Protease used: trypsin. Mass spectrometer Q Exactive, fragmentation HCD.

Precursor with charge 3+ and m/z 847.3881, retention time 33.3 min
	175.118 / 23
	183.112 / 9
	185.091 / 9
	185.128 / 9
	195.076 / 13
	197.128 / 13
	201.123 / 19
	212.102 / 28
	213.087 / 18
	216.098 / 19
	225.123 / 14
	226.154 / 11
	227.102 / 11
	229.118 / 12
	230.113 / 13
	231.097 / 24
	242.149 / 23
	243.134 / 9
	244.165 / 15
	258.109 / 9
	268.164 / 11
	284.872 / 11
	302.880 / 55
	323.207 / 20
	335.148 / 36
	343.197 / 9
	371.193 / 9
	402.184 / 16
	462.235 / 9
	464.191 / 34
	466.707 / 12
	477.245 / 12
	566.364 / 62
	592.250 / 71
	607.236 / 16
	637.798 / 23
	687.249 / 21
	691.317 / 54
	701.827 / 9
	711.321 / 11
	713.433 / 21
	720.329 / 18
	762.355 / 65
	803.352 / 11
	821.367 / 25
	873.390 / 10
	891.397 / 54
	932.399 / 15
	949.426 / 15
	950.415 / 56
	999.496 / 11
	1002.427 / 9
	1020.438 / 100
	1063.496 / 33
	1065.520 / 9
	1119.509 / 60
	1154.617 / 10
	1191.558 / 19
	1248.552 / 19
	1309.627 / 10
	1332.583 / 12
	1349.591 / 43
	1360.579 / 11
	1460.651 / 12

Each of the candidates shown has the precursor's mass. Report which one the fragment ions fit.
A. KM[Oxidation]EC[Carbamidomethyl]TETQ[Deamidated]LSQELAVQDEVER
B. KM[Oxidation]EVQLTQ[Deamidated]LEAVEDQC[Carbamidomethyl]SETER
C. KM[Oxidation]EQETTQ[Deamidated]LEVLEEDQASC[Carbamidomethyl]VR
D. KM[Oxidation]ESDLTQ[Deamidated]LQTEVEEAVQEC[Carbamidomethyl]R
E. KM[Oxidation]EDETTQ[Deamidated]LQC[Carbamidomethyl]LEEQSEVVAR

D, namely KM[Oxidation]ESDLTQ[Deamidated]LQTEVEEAVQEC[Carbamidomethyl]R. Ion matches (b and y): 1 for A, 1 for B, 1 for C, 18 for D and 1 for E.

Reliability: 0.98
Peak labels: {"175.118": "y1", "335.148": "y2", "464.191": "y3", "592.250": "y4", "691.317": "y5", "762.355": "y6", "891.397": "y7", "1020.438": "y8", "1119.509": "y9", "1248.552": "y10", "1349.591": "y11", "607.236": "b5", "720.329": "b6", "821.367": "b7", "950.415": "b8", "1063.496": "b9", "1191.558": "b10", "711.321": "b12++", "873.390": "y7-H2O", "1002.427": "y8-H2O", "1332.583": "y11-NH3", "803.352": "b7-H2O", "402.184": "b7-H2O++", "932.399": "b8-H2O", "466.707": "b8-H2O++", "999.496": "b9-CH4SO", "637.798": "b11-H2O++", "201.123": "internal-DL-CO", "212.102": "internal-QT-H2O", "213.087": "internal-TQ[Deamidated]-H2O", "229.118": "internal-DL", "230.113": "internal-QT", "231.097": "internal-TQ[Deamidated]", "242.149": "internal-LQ", "243.134": "internal-Q[Deamidated]L", "258.109": "internal-QE", "343.197": "internal-LQT", "371.193": "internal-Q[Deamidated]LQ"}